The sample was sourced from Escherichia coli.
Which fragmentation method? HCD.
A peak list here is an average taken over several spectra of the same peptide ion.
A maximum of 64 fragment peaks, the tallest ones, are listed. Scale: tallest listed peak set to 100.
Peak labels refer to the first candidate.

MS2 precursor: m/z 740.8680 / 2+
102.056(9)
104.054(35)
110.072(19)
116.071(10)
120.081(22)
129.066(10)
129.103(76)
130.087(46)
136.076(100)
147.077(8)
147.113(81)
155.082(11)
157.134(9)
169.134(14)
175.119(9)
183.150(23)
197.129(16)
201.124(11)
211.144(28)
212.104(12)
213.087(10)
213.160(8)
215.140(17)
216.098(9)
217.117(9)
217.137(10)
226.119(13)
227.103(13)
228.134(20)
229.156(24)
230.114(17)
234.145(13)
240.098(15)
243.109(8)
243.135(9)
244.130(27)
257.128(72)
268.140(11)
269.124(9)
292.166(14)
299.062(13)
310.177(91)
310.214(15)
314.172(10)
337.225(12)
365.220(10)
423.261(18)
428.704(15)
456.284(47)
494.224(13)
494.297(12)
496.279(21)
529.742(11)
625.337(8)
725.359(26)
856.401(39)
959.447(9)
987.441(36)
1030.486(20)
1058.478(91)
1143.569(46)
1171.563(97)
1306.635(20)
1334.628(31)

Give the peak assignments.
102.056: E immonium, 104.054: M immonium, 129.103: y1-H2O, 130.087: y1-NH3, 136.076: Y immonium, 147.113: y1, 201.124: internal IS, 216.098: internal SQ, 268.140: b2, 292.166: y2-H2O, 310.177: y2, 423.261: y3, 428.704: b7++, 494.224: b8++, 494.297: y4, 529.742: b9++, 625.337: y5, 725.359: b6, 856.401: b7, 959.447: a8, 987.441: b8, 1030.486: a9, 1058.478: b9, 1143.569: a10, 1171.563: b10, 1306.635: a11, 1334.628: b11

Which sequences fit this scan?
Q(pyro)RISQEMMALYK (0.99)

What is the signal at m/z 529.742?
The ion b9++ accounts for m/z 529.742: the first 9 residues (QRISQEMMA), charge 2+.

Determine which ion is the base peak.
The ion Y immonium accounts for m/z 136.076: the immonium ion of tyrosine.

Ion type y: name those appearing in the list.
y1, y2, y3, y4 and y5.

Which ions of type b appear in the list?
b2, b6, b7, b8, b9, b10 and b11.